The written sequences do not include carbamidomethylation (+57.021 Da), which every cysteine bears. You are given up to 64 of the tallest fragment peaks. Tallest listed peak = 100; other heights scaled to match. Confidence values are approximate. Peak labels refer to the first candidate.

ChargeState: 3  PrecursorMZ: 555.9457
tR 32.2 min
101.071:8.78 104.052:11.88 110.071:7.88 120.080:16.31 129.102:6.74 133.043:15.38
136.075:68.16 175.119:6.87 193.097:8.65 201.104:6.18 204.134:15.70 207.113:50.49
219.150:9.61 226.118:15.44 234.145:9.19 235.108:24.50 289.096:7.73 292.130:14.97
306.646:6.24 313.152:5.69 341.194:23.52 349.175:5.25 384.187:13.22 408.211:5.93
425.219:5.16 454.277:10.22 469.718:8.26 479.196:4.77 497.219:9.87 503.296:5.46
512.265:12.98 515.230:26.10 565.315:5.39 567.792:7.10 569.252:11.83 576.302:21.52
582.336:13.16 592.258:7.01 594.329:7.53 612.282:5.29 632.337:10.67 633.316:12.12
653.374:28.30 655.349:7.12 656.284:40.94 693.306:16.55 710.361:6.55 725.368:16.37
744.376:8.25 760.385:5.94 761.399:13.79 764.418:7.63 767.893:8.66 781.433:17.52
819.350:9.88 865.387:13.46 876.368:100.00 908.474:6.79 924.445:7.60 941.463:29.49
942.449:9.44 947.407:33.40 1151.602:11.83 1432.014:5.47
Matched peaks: 204.134 [y(2)], 341.194 [y(3)], 454.277 [y(4)], 582.336 [y(5)], 653.374 [y(6)], 781.433 [y(7)], 941.463 [y(8)], 1151.602 [y(10)], 576.302 [y(10)^2], 767.893 [y(14)^2], 512.265 [y(14)^3], 515.230 [b(5)], 612.282 [b(6)], 725.368 [b(7)], 129.102 [y(1)-H2O], 565.315 [y(5)-NH3], 924.445 [y(8)-NH3], 567.792 [y(10)-NH3^2], 710.361 [y(13)-H2O^2], 497.219 [b(5)-H2O], 201.104 [a(2)], 313.152 [internal-PQS], 384.187 [internal-PQSA], 594.329 [internal-PQSAPI], 101.071 [Imm-Q], 104.052 [Imm-M], 110.071 [Imm-H], 133.043 [Imm-C(cam)]
First choice: MPQSAPICQAQLHGK - high, 99%
Mods: only the fixed ones | Molecular formula: C70H116N22O21S2 | Precursor error: +1.6 ppm | Share of listed intensity explained: 38% | Bonds covered: 10 of 14 | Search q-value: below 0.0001 | Protein match: Mitotic checkpoint protein, BUB3 family protein (TGME49_245470, A0A125YYJ8) | Location: 125-139 | Protein's organism: Toxoplasma gondii | Residues the ladder does not order: P2-A5, G14-K15
Probably mixed in: YAGYSSCFR, charge 2, m/z 555.74; its peaks: 175.119 [y(1)], 235.108 [b(2)], 292.130 [b(3)], 569.252 [y(4)], 656.284 [y(5)], 819.350 [y(6)], 876.368 [y(7)], 947.407 [y(8)]

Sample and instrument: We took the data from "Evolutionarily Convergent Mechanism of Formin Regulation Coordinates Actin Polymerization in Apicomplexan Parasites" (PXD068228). The sample was obtained from Toxoplasma gondii ME49. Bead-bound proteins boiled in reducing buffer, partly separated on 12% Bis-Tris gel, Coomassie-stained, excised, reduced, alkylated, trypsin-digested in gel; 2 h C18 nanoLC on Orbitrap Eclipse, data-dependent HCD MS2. The sample: strain: ME49; extract: in-gel tryptic digest. The peptides result from digestion with trypsin. Instrument of acquisition: Orbitrap Eclipse.